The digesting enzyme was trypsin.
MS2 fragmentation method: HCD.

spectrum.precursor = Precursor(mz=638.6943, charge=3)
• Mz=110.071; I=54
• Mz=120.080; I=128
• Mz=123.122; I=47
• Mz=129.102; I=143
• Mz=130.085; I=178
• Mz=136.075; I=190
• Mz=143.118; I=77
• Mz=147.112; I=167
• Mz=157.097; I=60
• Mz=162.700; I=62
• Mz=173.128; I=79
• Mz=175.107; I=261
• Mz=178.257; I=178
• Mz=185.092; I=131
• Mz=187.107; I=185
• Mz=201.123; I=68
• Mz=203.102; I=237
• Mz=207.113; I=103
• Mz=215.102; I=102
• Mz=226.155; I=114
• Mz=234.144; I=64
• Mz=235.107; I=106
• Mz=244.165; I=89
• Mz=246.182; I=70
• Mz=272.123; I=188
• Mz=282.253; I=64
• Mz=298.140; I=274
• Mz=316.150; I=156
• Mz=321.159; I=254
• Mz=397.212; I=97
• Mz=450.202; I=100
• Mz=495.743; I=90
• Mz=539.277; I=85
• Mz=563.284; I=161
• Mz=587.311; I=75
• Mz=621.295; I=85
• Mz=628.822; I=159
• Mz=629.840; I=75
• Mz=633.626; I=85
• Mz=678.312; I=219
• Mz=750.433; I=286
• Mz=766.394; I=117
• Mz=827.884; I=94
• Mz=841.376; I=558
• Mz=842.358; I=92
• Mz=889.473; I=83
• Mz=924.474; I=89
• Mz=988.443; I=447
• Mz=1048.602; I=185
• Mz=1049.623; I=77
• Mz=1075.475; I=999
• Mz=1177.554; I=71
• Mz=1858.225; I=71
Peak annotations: 147.112 -> y1 +K; 246.182 -> y2 +V; 1048.602 -> y9; 750.433 -> y13 2+; 215.102 -> b2 +DV; 316.150 -> b3 +T; 539.277 -> b10 2+; 129.102 -> y1-H2O; 130.085 -> y1-NH3; 298.140 -> b3-H2O; 397.212 -> b4-H2O; 187.107 -> a2; 110.071 -> immonium H
Proposed peptides:
  DVTVPEPKPNEILVHVK - 0.90
Precursor mass error: -0.6 ppm
Backbone bonds with an ion: 7 of 16
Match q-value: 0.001